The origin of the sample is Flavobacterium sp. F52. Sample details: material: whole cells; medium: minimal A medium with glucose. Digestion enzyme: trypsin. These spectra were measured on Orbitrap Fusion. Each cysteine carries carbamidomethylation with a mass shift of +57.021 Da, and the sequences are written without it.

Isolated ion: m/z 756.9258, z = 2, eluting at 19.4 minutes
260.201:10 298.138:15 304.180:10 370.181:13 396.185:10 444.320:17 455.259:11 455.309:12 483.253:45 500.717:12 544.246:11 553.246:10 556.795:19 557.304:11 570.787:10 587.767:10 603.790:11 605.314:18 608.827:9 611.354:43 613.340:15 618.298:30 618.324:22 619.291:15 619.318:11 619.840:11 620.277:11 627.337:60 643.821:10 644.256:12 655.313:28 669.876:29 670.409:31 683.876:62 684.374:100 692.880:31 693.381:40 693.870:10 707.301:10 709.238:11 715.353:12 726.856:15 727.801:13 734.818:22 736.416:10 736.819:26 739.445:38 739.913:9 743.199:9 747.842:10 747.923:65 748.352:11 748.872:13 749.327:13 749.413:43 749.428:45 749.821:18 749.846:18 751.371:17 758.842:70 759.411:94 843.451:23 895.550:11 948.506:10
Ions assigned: 260.201: y(2) +LK | 444.320: y(4) +AL | 670.409: y(6) +PE | 895.550: y(8) +PK | 304.180: b(2) +FR | 618.298: b(5) +GQE | 715.353: b(6) +P | 843.451: b(7) +K | 570.787: b(10)^2 +PEA | 627.337: b(11)^2 +L | 683.876: b(12)^2 +L | 618.324: b(11)-18^2 | 747.923: precursor-18^2 | 298.138: int PEA | 684.374: b(12)^2 M+1
Peptide call: FRGQEPKPEALLK (confidence 0.99)
Mods: none
Monoisotopic mass: 1511.8460 Da
Share of listed intensity explained: 32%
Backbone bonds with an ion: 8 of 12
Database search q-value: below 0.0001
Observed mass: 1511.837 Da
Order not shown by the fragments: F1-R2, G3-E5, P8-E9